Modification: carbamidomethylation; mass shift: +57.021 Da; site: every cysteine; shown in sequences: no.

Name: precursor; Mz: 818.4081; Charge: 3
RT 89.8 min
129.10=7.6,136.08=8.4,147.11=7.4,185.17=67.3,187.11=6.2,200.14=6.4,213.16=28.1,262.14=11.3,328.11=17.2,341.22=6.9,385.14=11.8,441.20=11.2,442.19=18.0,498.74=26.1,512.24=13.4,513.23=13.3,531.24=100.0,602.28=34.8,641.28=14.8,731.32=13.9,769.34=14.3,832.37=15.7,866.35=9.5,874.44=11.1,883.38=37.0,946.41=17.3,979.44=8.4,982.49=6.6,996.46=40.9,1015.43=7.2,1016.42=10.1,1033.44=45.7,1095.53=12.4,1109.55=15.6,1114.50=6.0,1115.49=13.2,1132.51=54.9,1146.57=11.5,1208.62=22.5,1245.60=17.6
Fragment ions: y1 +K 147.11, y2 +D 262.14, y5 +PGD 531.24, y6 +A 602.28, y7 +E 731.32, y8 +T 832.37, y9 +N 946.41, y10 +S 1033.44, y11 +V 1132.51, y12 +I 1245.60, b2 +VI 213.16, b10 1095.53, b11 +L 1208.62, y1-H2O 129.10, y5-H2O 513.23, y10-H2O 1015.43, y10-NH3 1016.42, y11-H2O 1114.50, y11-NH3 1115.49, a2 185.17, int. VS 187.11, int. PDD 328.11, int. PGDD 385.14, int. IPDD 441.20, int. PDDLA 512.24
Possible peptides:
1. VIPDDLAQQN[+0.9840]LIVSNTEAPGDDK (about even, 40%)
2. VIPDDLAQ[+0.9840]QNLIVSNTEAPGDDK (less likely, 35%)
3. VIPDDLAQQ[+0.9840]NLIVSNTEAPGDDK (less likely, 25%)
Too few site-determining ions to place the modification firmly.
Organism: Homo sapiens

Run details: Source organism: Homo sapiens. For digestion, trypsin was used. Fragment ions were generated by HCD.